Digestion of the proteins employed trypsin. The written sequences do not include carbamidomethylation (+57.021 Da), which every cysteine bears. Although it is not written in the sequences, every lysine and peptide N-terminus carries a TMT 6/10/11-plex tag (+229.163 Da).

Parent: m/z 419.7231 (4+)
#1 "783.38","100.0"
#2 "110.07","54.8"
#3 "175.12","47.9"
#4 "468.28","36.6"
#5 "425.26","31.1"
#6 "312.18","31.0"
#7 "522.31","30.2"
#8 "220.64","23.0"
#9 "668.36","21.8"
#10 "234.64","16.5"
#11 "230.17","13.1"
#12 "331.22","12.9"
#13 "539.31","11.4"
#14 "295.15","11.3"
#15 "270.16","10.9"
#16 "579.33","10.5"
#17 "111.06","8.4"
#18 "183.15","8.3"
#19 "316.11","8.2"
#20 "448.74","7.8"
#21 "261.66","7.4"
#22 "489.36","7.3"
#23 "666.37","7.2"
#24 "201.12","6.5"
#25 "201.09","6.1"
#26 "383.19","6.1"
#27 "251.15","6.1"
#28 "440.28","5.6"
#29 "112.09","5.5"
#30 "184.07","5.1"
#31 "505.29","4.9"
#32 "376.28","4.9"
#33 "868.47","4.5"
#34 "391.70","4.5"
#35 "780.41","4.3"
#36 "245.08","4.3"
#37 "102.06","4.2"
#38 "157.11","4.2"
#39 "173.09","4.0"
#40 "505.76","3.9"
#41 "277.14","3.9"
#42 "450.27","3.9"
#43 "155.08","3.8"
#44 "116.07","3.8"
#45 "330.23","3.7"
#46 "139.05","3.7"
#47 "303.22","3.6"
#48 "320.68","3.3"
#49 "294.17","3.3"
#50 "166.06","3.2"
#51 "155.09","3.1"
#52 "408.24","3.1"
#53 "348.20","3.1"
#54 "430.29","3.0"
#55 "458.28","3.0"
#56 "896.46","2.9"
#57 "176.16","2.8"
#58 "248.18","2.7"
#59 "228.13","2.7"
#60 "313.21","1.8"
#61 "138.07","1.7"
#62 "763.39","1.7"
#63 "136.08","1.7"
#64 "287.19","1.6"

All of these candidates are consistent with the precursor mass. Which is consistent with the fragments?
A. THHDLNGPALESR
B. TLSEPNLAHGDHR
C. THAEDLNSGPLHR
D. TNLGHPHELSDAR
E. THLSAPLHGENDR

C, sequence THAEDLNSGPLHR.

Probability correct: 0.99
Fragment annotation: E immonium = 102.06, H immonium = 110.07, R-NH3 immonium = 112.09, internal GP = 155.08, y1-H2O = 157.11, internal AE-CO = 173.09, y1 = 175.12, internal AE = 201.09, internal LN = 228.13, tag ion = 230.17, b2(2+) = 234.64, internal ED = 245.08, internal LH = 251.15, y4(2+) = 261.66, b3(2+) = 270.16, y2-H2O = 294.17, y2-NH3 = 295.15, a1 = 303.22, y2 = 312.18, internal AED = 316.11, b1 = 331.22, internal PLH = 348.20, b5-H2O(2+) = 383.19, y3-NH3 = 408.24, y3 = 425.26, a2 = 440.28, b6(2+) = 448.74, b2-H2O = 450.27, b2 = 468.28, y4-NH3 = 505.29, b7(2+) = 505.76, y4 = 522.31, b3 = 539.31, y5 = 579.33, y6 = 666.37, b4 = 668.36, y7-NH3 = 763.39, y7 = 780.41, b5 = 783.38, a6 = 868.47, b6 = 896.46